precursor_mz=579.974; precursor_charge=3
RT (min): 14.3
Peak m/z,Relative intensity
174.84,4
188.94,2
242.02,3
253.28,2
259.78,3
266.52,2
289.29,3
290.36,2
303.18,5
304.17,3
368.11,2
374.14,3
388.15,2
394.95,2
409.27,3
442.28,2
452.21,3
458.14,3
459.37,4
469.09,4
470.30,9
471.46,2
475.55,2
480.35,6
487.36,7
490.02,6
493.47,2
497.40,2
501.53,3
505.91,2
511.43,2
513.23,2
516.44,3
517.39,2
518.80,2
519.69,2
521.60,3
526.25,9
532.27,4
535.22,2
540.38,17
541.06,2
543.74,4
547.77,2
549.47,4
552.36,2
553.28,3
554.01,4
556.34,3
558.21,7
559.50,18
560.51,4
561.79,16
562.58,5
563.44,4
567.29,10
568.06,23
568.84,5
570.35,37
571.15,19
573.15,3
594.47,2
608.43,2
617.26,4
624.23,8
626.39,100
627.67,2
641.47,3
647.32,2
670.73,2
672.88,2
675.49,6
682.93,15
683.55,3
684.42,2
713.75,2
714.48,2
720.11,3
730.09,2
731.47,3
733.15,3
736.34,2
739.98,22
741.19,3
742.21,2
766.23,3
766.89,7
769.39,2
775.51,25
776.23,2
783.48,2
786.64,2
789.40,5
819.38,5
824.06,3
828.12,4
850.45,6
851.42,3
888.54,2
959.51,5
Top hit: TSANITATKPM[Oxidation]TASTVK (high)
PTMs: oxidation on M11 | Theoretical neutral mass: 1736.8979 Da | Bonds covered: 6 of 16 | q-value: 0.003 | From protein: MurNAc-LAA domain-containing protein (FXB42_04285, A0A5D0WT33) | Location: 661-677 | Measured neutral mass: 1736.900 Da | Peptide ends: one end was not made by the enzyme | Order taken from the database: T1-S2, T6-A7, T8-K9, P10-K17
Identified fragments: {"y(8)": 850.45, "y(10)²⁺": 540.38, "y(12)²⁺": 626.39, "y(13)²⁺": 682.93, "y(14)²⁺": 739.98, "y(15)²⁺": 775.51, "b(4)": 374.14, "b(5)-NH3": 470.30, "b(6)-H2O": 570.35, "b(5)-NH3+i": 471.46, "b(6)-H2O+i": 571.15, "y(8)+i": 851.42}

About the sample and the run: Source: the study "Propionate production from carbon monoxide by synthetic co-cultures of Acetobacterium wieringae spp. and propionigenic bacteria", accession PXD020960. Species in the dataset: Acetobacterium wieringae and Anaerotignum neopropionicum DSM 3847. Conditions of this sample: strain: Acetobacterium wieringae strain JM + Anaerotignum neopropionicum DSM 3847; material: cell pellet; treatment: carbon monoxide with 20 mM acetate; medium: basal medium with 1 mM formate, 0.1 g/L yeast extract, 20 mM acetate, CO/N2/CO2 (50:30:20) headspace; time: day 15; extract: SDS lysate, in-gel trypsin digest; fraction: gel slice 3. enzyme=trypsin. Data were collected with CID fragmentation on LTQ Orbitrap. The fragment scans are low resolution (about ±0.5 m/z).